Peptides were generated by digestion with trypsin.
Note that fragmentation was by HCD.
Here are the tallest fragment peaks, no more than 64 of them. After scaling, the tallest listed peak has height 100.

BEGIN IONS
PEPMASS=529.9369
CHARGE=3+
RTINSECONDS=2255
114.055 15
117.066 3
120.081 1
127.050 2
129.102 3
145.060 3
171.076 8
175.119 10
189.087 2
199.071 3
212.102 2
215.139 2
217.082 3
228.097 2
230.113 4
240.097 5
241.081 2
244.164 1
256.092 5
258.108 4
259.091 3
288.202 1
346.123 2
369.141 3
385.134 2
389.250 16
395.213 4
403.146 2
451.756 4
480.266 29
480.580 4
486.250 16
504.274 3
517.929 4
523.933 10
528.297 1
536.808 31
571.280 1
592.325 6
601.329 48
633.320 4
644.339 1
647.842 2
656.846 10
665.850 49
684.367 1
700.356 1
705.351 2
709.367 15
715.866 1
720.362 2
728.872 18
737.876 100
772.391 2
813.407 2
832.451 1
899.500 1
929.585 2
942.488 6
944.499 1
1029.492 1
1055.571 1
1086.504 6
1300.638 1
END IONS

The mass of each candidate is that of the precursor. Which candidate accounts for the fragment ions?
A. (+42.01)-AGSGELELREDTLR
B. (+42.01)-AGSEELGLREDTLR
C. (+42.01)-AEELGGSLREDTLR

B
Matches (b and y ions) = 13 for A, 16 for B and 9 for C.

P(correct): 99%
Peak annotations: 114.055 = b1, 117.066 = internal-GS-CO, 127.050 = internal-GS-H2O, 145.060 = internal-GS, 171.076 = b2, 175.119 = y1, 189.087 = internal-SE-CO, 199.071 = internal-SE-H2O, 215.139 = internal-TL, 217.082 = internal-SE, 230.113 = a3, 240.097 = b3-H2O, 241.081 = internal-EE-H2O, 258.108 = b3, 259.091 = internal-EE, 288.202 = y2, 346.123 = internal-SEE, 369.141 = b4-H2O, 389.250 = y3, 395.213 = y6++, 403.146 = internal-GSEE, 451.756 = y7++, 480.266 = y8++, 504.274 = y4, 523.933 = precursor-H2O+++, 528.297 = y9-NH3++, 536.808 = y9++, 592.325 = y10-H2O++, 601.329 = y10++, 633.320 = y5, 656.846 = y11-H2O++, 665.850 = y11++, 700.356 = y12-H2O++, 709.367 = y12++, 728.872 = y13-H2O++, 737.876 = y13++, 772.391 = y6-NH3